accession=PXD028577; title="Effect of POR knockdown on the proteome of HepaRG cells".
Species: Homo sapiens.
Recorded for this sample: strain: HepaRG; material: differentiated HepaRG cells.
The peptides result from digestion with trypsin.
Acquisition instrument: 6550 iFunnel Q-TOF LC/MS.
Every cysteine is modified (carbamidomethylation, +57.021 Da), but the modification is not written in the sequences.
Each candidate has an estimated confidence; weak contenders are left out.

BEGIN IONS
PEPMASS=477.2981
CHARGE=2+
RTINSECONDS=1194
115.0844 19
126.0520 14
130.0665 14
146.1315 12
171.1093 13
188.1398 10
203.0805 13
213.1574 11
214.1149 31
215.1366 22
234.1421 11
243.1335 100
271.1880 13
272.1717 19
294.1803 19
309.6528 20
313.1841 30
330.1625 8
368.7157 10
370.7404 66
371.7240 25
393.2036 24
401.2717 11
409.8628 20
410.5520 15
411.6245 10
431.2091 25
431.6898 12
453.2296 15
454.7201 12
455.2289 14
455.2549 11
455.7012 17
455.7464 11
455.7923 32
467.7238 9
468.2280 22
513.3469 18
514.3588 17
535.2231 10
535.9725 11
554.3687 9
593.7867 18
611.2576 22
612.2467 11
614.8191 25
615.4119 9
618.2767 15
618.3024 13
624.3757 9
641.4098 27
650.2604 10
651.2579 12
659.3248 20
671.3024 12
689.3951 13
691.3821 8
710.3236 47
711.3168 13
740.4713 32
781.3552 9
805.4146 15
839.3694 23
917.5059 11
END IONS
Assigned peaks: y2 +PR (272.1717), y4 +LK (513.3469), y5 +Q (641.4098), y6 +V (740.4713), y6²⁺ (370.7404), b2 +(carb)-AV (214.1149), b3 +V (313.1841), y5-NH3 (624.3757)
Sequence: (carb)-AVVQLKPR (80%)